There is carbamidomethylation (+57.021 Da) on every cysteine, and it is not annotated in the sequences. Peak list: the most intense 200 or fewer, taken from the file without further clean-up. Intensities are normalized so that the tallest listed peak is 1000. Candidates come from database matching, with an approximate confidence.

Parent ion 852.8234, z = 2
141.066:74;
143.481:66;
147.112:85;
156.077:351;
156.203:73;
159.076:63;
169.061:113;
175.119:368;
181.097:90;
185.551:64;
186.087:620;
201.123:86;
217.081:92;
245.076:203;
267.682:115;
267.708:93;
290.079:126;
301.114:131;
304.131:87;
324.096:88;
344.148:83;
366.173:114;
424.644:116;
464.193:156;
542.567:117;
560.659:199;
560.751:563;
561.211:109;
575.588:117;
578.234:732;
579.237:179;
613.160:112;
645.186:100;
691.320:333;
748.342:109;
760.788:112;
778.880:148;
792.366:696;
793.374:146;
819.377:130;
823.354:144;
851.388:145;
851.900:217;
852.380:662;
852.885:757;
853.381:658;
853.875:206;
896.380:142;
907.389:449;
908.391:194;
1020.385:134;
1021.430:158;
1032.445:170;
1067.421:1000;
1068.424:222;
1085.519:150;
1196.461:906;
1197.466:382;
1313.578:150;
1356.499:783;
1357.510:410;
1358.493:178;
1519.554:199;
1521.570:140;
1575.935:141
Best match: GQYCECDTINCER (prob. 99%)
Backbone bonds with an ion: 10 of 12; Source protein: Integrin beta-2 (ITGB2, P05107); Residues: 531-543; Species: Homo sapiens; Measured neutral mass: 1703.632 Da; Order not shown by the fragments: G1-Q2, C11-E12
Annotated peaks: 169.061 = b2-NH3; 175.119 = y1; 186.087 = b2; 217.081 = internal-DT; 290.079 = internal-CE; 464.193 = y3; 561.211 = y4-NH3; 578.234 = y4; 579.237 = y4 M+1; 691.320 = y5; 792.366 = y6; 793.374 = y6 M+1; 907.389 = y7; 908.391 = y7 M+1; 1067.421 = y8; 1068.424 = y8 M+1; 1196.461 = y9; 1197.466 = y9 M+1; 1356.499 = y10; 1357.510 = y10 M+1; 1519.554 = y11

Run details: Origin (species): Homo sapiens. Sample conditions: strain: NB4; material: cells; medium: RPMI-1640; method: label-free nanoLC-MS/MS, Q Exactive, Top10 HCD. Note that fragmentation was by HCD.